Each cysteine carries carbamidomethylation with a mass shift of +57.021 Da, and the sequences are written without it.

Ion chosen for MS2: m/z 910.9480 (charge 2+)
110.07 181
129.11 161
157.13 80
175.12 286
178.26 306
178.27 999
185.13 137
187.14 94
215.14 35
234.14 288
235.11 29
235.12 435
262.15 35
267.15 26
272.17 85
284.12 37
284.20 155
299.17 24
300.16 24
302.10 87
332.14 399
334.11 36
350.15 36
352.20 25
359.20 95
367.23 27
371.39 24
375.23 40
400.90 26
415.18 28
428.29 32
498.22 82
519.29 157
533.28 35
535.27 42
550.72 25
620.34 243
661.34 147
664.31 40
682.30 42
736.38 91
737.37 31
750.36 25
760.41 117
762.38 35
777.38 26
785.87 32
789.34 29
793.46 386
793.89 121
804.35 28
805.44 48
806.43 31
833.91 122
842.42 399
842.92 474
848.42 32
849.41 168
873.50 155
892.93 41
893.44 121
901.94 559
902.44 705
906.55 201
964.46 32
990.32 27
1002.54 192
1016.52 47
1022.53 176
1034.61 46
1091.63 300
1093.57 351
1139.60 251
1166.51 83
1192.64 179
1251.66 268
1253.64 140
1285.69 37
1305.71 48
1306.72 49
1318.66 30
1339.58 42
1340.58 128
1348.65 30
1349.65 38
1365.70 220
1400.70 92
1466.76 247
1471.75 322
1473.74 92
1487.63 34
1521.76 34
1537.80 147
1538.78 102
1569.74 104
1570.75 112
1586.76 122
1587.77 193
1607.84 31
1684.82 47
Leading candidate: HPDAFNHELVQAWTR (99%)
Modified residues: none | Monoisotopic mass: 1819.8754 Da | Intensity explained: 44% | Bonds covered: 12 of 14 | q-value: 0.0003 | Protein's organism: Rhizobium etli
Marked peaks:
m/z 902.44: parent-NH3++
m/z 901.94: parent-H2O++
m/z 842.92: y(14)++ isotope
m/z 235.12: b(2)+
m/z 842.42: y(14)++
m/z 332.14: b(3)-H2O+
m/z 1471.75: y(12)+
m/z 175.12: y(1)+
m/z 1139.60: y(9)+
m/z 1587.77: y(13)+ isotope
m/z 1002.54: y(8)+
m/z 110.07: imm(H)
m/z 873.50: y(7)+
m/z 661.34: y(5)+
m/z 1253.64: y(10)+
m/z 833.91: y(14)-NH3++
m/z 1586.76: y(13)+
m/z 793.89: y(13)++
m/z 760.41: y(6)+
m/z 1570.75: y(13)-NH3+ isotope
m/z 1569.74: y(13)-NH3+
m/z 1400.70: y(11)+
m/z 736.38: y(12)++
m/z 682.30: b(6)+
m/z 284.12: int PDA
m/z 350.15: b(3)+
m/z 533.28: y(4)+
m/z 299.17: int VQA

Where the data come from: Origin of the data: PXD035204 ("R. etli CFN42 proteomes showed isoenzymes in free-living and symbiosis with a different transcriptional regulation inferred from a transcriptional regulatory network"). Species sampled: Rhizobium etli CFN 42. The sample: strain: CFN42; material: bacteroids from root nodules; setting: symbiosis with Phaseolus vulgaris; time: 18 days post-inoculation. The protease here was trypsin. The instrument in this experiment was LTQ; ions were fragmented by HCD.